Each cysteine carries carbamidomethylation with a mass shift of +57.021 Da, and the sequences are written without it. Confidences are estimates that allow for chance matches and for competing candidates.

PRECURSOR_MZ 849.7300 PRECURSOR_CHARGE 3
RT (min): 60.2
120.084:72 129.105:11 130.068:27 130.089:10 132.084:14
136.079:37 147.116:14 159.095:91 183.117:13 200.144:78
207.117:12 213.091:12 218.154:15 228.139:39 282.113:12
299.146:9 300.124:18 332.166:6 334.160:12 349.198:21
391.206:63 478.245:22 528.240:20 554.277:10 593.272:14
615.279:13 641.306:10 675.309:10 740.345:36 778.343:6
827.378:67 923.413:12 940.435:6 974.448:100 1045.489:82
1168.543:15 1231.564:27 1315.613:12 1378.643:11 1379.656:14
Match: HKTLSETDEKFWAFSFDEMAK (0.60)
Measured neutral mass: 2546.168 Da
Fragment ions: y8+ = 974.448, y10+ = 1231.564, y3-NH3+ = 332.166, b3-H2O+ = 349.198, imm F = 120.084

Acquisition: Origin (species): Homo sapiens. The peptides result from digestion with trypsin. Fragmentation type: HCD.